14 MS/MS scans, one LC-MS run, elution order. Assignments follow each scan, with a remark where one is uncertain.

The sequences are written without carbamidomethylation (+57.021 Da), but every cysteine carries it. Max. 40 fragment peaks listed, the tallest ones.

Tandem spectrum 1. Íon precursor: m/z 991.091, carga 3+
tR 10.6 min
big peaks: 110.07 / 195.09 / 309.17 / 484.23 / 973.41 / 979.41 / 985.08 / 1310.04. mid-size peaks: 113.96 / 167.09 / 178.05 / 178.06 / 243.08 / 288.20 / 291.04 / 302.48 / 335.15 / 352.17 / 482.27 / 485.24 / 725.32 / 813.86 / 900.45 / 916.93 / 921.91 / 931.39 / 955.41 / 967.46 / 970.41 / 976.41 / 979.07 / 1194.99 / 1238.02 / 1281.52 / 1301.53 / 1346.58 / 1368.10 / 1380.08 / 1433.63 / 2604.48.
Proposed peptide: GHRGSSGSQASDSEGHSEN[Deamidated]SDTQSVSGHGK via the M+1 peak
Conf.: 35%
Runners-up: GHRGSSGSQASDSEGHSENSDTQSVSGHGK via the M+2 peak, probability 10%; GHRGSSGSQ[Deamidated]ASDSEGHSENSDTQSVSGHGK via the M+1 peak, probability 10%
Fragment ions under the best match: 110.07 [imm(H)] | 167.09 [a2] | 195.09 [b2] | 485.24 [y5] | 900.45 [y9] | 985.08 [precursor-NH3+++] | 1194.99 [y24++] | 1301.53 [y27-H2O++] | 1346.58 [y13] | 1380.08 [y28-NH3++] | 1433.63 [y14]

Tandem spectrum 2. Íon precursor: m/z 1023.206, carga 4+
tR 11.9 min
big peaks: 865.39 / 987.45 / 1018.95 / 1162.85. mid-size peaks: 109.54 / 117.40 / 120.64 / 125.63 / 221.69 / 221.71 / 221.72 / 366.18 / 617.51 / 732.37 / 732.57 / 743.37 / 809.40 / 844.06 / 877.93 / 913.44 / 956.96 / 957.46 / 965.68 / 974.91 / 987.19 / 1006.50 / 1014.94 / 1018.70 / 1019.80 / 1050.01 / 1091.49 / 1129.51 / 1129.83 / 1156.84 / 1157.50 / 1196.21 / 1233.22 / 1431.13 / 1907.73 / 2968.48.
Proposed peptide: GSSGSQVTNSEGHSEDSDTQSVSAHGQAGPHQQSHKESAR via the M+1 peak
Conf.: 60%
Fragment ions: 809.40 [y15++] | 844.06 [y24+++] | 877.93 [y16++] | 913.44 [y17++] | 956.96 [y18++] | 957.46 [y18++ isotope] | 1006.50 [y19++] | 1018.70 [precursor-NH3++++] | 1018.95 [precursor-NH3++++ isotope] | 1050.01 [y20++] | 1162.85 [y33+++] | 1431.13 [y27++]

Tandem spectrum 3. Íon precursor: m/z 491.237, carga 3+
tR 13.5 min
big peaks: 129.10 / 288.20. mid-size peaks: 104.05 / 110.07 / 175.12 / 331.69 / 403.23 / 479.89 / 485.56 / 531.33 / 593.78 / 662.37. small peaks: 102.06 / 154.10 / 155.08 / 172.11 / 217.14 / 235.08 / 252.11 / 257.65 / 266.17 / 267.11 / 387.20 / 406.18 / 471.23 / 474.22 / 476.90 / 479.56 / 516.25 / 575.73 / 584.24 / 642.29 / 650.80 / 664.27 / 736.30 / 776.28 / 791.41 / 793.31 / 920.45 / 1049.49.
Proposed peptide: [Carbamyl]-KNHEEEMKDLR
Conf.: 90%
Fragment ions: 102.06 [imm(E)] | 104.05 [imm(M)] | 110.07 [imm(H)] | 172.11 [b1] | 175.12 [y1] | 252.11 [internal NH] | 257.65 [y4-NH3++] | 266.17 [y4++] | 267.11 [internal HE] | 288.20 [y2] | 331.69 [y5++] | 387.20 [y6-H2O++] | 403.23 [y3] | 406.18 [b3-NH3] | 485.56 [precursor-NH3+++] | 516.25 [y8-H2O++] | 531.33 [y4] | 584.24 [b9-NH3++] | 593.78 [y9++] | 642.29 [y10-NH3++] | 650.80 [y10++] | 662.37 [y5] | 664.27 [b5-NH3] | 791.41 [y6] | 793.31 [b6-NH3] | 920.45 [y7] | 1049.49 [y8]

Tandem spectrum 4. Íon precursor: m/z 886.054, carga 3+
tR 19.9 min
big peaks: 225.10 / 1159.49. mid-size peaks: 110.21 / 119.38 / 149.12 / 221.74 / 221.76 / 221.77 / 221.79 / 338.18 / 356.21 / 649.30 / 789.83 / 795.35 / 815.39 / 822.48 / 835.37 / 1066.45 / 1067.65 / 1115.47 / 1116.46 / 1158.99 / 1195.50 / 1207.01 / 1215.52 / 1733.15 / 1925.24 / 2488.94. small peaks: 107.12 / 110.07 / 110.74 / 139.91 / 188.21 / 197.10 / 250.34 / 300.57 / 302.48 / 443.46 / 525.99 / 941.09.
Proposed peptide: SHISPSRESGEEYESGSGSNSWER via the M+2 peak
Conf.: 90%
Fragment ions: 110.07 [imm(H)] | 197.10 [a2] | 225.10 [b2] | 338.18 [b3] | 835.37 [y7] | 1066.45 [y10] | 1115.47 [y20++] | 1158.99 [y21++] | 1159.49 [y21++ isotope] | 1195.50 [y11] | 1207.01 [y22-NH3++] | 1215.52 [y22++]

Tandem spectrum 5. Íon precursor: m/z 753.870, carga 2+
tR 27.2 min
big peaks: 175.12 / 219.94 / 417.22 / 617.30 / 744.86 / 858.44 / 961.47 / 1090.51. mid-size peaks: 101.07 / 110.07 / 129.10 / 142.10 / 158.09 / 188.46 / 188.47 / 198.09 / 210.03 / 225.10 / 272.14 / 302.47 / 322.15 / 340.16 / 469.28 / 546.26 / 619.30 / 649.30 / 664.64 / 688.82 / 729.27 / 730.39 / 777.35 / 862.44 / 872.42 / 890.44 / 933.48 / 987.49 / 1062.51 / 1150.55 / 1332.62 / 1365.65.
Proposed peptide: RAQYEELAEQNR
Conf.: 85%
Fragment ions: 101.07 [imm(Q)] | 158.09 [y1-NH3] | 175.12 [y1] | 272.14 [y2-NH3] | 417.22 [y3] | 546.26 [y4] | 617.30 [y5] | 730.39 [y6] | 744.86 [precursor-H2O++] | 777.35 [b6] | 862.44 [a7] | 872.42 [b7-H2O] | 890.44 [b7] | 933.48 [a8] | 961.47 [b8] | 1090.51 [b9] | 1332.62 [b11]

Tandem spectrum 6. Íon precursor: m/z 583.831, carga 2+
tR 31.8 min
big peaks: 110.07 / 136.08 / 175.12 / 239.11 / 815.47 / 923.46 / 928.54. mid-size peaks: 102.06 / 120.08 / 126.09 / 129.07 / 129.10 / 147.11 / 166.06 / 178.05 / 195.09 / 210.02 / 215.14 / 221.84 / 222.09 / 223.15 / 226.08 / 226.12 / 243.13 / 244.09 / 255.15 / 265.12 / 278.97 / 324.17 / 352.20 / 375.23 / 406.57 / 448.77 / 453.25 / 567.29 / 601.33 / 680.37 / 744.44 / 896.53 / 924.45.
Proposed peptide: THITIPESLR
Conf.: 99%
Fragment ions: 102.06 [imm(E)] | 110.07 [imm(H)] | 175.12 [y1] | 215.14 [internal IT] | 239.11 [b2] | 352.20 [b3] | 375.23 [y3] | 453.25 [b4] | 601.33 [y5] | 815.47 [y7] | 928.54 [y8]

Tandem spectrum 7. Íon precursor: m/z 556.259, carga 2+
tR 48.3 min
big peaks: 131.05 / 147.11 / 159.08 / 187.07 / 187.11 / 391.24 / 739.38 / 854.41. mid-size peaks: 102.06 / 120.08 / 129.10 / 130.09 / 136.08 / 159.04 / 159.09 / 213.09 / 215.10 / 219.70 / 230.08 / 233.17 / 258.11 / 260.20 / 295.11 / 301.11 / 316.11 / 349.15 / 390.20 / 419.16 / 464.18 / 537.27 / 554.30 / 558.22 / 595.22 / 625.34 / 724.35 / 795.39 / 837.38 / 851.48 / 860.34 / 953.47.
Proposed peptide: [Carbamyl]-DVDNAYMIK
Conf.: 90%
Fragment ions: 129.10 [y1-H2O] | 130.09 [y1-NH3] | 131.05 [a1] | 136.08 [imm(Y)] | 147.11 [y1] | 159.04 [b1] | 187.11 [internal VD-CO] | 215.10 [internal VD] | 230.08 [internal DN] | 258.11 [b2] | 260.20 [y2] | 295.11 [internal YM] | 301.11 [internal DNA] | 349.15 [internal NAY] | 391.24 [y3] | 464.18 [internal DNAY] | 554.30 [y4] | 558.22 [b5] | 625.34 [y5] | 739.38 [y6] | 837.38 [y7-NH3] | 854.41 [y7] | 953.47 [y8]

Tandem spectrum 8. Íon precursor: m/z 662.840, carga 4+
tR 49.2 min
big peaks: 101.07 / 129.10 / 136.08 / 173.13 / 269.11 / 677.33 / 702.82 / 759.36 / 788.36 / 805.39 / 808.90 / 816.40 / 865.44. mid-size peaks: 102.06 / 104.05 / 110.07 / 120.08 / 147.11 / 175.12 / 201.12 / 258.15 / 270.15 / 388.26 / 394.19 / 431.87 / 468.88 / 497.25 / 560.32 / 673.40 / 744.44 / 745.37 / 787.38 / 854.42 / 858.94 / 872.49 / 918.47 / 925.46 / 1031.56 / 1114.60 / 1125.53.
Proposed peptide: MDQQIKEHEHQLVLLQCEIQK via the M+1 peak
Conf.: 90%
Fragment ions: 101.07 [imm(Q)] | 102.06 [imm(E)] | 104.05 [imm(M)] | 110.07 [imm(H)] | 129.10 [y1-H2O] | 147.11 [y1] | 258.15 [y2-NH3] | 388.26 [y3] | 394.19 [y6-H2O++] | 468.88 [b11+++] | 677.33 [y5] | 702.82 [b11++] | 759.36 [b12++] | 787.38 [y6-H2O] | 788.36 [y6-NH3] | 805.39 [y6] | 808.90 [b13++] | 865.44 [b14++] | 918.47 [y7] | 1031.56 [y8]

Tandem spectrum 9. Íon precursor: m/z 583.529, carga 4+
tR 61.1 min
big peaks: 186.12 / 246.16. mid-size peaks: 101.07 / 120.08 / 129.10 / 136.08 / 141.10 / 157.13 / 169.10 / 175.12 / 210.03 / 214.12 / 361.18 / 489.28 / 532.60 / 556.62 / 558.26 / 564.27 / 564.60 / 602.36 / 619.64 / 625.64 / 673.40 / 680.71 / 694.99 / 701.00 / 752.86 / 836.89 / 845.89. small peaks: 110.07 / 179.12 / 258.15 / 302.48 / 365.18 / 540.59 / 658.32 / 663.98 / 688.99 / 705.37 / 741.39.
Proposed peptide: NVQDAIADAEQRGEHALKDAR with an aluminium ion in place of three protons (+23.958 Da) (unlocalised)
Conf.: 90%
Fragment ions: 101.07 [imm(Q)] | 110.07 [imm(H)] | 175.12 [y1] | 186.12 [a2] | 214.12 [b2] | 246.16 [y2] | 361.18 [y3] | 489.28 [y4] | 540.59 [y14+++] | 564.27 [y15+++] | 564.60 [y15+++ isotope] | 602.36 [y5] | 625.64 [y17+++] | 663.98 [y18+++] | 673.40 [y6] | 705.37 [y12++] | 836.89 [y15-H2O++] | 845.89 [y15++]

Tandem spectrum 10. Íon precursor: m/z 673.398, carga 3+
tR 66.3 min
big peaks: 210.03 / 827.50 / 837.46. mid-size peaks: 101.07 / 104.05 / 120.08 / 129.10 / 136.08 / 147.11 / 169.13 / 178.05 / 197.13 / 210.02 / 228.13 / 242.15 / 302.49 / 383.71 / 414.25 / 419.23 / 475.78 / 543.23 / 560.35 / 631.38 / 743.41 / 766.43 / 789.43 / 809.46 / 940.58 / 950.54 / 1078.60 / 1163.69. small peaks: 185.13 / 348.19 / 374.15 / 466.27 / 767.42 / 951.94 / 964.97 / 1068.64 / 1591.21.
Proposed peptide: STRPVGPAALQLPVALNSVK
Conf.: 90%
Fragment ions: 101.07 [imm(Q)] | 129.10 [y1-H2O] | 147.11 [y1] | 169.13 [internal PV-CO] | 185.13 [internal AL] | 197.13 [internal PV] | 228.13 [internal LN] | 242.15 [internal LQ] | 348.19 [b7++] | 383.71 [b8++] | 414.25 [y8++] | 419.23 [b9++] | 475.78 [b10++] | 560.35 [y5] | 631.38 [y6] | 766.43 [b8] | 809.46 [a9] | 827.50 [y8] | 837.46 [b9] | 940.58 [y9] | 950.54 [b10] | 1068.64 [y10] | 1078.60 [b11]

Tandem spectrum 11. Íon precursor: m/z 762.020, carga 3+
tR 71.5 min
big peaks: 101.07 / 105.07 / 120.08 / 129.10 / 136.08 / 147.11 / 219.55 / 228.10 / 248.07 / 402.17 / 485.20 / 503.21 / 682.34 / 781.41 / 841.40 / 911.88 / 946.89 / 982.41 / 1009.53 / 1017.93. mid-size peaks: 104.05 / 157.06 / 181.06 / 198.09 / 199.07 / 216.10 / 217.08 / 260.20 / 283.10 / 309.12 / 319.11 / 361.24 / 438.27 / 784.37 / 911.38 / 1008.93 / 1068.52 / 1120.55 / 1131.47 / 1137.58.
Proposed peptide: [Formyl]-TSQNSELNNMQDLVEDYKK
Conf.: 35%
Fragment ions: 101.07 [imm(Q)] | 104.05 [imm(M)] | 129.10 [y1-H2O] | 136.08 [imm(Y)] | 147.11 [y1] | 199.07 [b2-H2O] | 217.08 [b2] | 438.27 [y3] | 682.34 [y5] | 781.41 [y6] | 1009.53 [y8] | 1120.55 [y9-NH3] | 1137.58 [y9]

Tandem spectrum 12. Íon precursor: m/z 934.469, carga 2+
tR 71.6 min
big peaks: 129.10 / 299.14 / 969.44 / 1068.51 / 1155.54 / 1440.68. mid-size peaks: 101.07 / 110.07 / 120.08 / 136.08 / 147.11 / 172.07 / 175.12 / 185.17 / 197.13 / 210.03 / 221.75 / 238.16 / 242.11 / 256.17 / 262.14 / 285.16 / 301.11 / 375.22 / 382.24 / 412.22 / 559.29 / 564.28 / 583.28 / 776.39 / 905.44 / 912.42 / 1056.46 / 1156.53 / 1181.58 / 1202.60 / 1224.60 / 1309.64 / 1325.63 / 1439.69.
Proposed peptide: [Formyl]-KVTAMQLYECQLIDK
Conf.: 45%
Runners-up: K[Formyl]VTAMQLYECQLIDK, probability 20%
Fragment ions under the best match: 101.07 [imm(Q)] | 129.10 [a1] | 136.08 [imm(Y)] | 147.11 [y1] | 238.16 [b2-H2O] | 256.17 [b2] | 262.14 [y2] | 375.22 [y3] | 559.29 [b5] | 776.39 [y6] | 905.44 [y7] | 1068.51 [y8] | 1181.58 [y9] | 1309.64 [y10] | 1440.68 [y11]

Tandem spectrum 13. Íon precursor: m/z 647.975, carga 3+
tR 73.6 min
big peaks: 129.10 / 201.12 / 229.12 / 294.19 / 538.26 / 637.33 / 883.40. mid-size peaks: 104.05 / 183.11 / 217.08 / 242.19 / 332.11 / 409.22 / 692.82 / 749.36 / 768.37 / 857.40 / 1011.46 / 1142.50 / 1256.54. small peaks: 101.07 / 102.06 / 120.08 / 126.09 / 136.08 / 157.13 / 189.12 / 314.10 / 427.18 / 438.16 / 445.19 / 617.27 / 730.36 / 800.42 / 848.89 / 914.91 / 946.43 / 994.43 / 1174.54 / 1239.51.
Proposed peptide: LDSELKN[Deamidated]M[Oxidation]EDLVEDFK
Conf.: 40%
Fragment ions: 102.06 [imm(E)] | 104.05 [imm(M)] | 120.08 [imm(F)] | 129.10 [y1-H2O] | 201.12 [a2] | 229.12 [b2] | 314.10 [internal DSE-H2O] | 332.11 [internal DSE] | 427.18 [b4-H2O] | 445.19 [b4] | 692.82 [y11++] | 749.36 [y12++] | 848.89 [y14-NH3++] | 857.40 [y14++] | 914.91 [y15++] | 1239.51 [y10-NH3] | 1256.54 [y10]

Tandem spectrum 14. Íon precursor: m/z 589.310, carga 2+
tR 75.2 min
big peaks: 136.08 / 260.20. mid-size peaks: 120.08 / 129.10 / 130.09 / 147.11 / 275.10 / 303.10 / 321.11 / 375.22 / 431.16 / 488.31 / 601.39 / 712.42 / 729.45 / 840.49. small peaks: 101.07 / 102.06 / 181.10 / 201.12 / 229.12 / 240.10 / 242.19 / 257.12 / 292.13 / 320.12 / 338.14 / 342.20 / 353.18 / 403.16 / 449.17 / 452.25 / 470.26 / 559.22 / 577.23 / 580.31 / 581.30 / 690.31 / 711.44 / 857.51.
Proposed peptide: [Formyl]-YEQQIVELK
Conf.: 85%
Fragment ions: 101.07 [imm(Q)] | 102.06 [imm(E)] | 129.10 [y1-H2O] | 130.09 [y1-NH3] | 136.08 [imm(Y)] | 147.11 [y1] | 201.12 [internal VE-CO] | 229.12 [internal VE] | 242.19 [y2-H2O] | 257.12 [internal QQ] | 260.20 [y2] | 303.10 [b2-H2O] | 321.11 [b2] | 342.20 [internal IVE] | 431.16 [b3-H2O] | 449.17 [b3] | 470.26 [internal QIVE] | 488.31 [y4] | 559.22 [b4-H2O] | 577.23 [b4] | 601.39 [y5] | 690.31 [b5] | 711.44 [y6-H2O] | 712.42 [y6-NH3] | 729.45 [y6] | 840.49 [y7-NH3] | 857.51 [y7]

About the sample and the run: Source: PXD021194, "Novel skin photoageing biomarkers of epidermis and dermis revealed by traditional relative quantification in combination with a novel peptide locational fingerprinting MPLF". The sample comes from Homo sapiens. Sample conditions: material: skin epidermis. Digestion was done with trypsin. Instrument: Q Exactive; fragmentation: HCD.